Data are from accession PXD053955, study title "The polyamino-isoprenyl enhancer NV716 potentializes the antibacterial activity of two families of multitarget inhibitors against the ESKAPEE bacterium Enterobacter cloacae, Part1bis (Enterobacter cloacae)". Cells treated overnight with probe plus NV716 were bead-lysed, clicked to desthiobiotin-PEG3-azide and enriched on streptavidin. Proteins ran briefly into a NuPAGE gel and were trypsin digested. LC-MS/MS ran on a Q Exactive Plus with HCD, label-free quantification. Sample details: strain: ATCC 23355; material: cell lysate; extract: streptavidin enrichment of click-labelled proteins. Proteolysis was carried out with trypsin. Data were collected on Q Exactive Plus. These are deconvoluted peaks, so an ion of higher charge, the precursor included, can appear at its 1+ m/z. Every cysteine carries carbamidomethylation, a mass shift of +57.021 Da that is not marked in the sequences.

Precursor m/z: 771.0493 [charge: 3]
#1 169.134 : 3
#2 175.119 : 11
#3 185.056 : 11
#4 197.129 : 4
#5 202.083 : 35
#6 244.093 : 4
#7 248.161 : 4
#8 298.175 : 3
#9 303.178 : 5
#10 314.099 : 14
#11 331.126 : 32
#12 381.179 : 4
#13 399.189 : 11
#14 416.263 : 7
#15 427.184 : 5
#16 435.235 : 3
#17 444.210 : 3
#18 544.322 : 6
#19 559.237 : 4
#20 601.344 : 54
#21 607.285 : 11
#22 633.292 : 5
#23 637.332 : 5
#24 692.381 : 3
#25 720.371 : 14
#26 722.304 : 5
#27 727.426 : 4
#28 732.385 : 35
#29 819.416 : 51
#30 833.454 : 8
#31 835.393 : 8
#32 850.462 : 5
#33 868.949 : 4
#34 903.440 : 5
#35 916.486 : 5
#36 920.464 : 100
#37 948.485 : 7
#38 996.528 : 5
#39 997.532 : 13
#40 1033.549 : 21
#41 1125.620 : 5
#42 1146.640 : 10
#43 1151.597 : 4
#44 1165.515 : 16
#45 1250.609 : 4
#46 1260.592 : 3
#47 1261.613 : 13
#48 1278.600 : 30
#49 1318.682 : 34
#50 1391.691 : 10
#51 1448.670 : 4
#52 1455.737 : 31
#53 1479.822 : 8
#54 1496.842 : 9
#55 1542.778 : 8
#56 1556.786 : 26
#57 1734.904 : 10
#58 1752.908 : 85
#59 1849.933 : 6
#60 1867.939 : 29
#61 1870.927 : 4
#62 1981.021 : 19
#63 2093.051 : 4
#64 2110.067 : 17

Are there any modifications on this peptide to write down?
None.

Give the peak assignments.
y1: 175.119
y2: 303.178
y3: 416.263
y4: 544.322
y5: 601.344
y6: 732.385
y7: 819.416
y8: 920.464
y9: 1033.549
y10: 1146.640
y12: 1318.682
y13: 1455.737
y14: 1556.786
y16: 1752.908
y17: 1867.939
y18: 1981.021
y19: 2110.067
b2: 202.083
b3: 331.126
b4: 444.210
b5: 559.237
b11: 1165.515
b12: 1278.600
b13: 1391.691
y8-NH3: 903.440
y16-H2O: 1734.904
y17-H2O: 1849.933
y19-NH3: 2093.051
b2-NH3: 185.056
b3-NH3: 314.099
b4-NH3: 427.184
b12-H2O: 1260.592
a12: 1250.609
int(PV-CO): 169.134
int(PV): 197.129
int(NE): 244.093
int(PVT): 298.175
int(PVTH): 435.235
int(PVTHGD): 607.285

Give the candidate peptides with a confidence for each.
SNELDPVTHGDLITSMGQLQR (0.99)

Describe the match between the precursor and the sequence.
Calculated m/z: 771.0497; error: -0.6 ppm.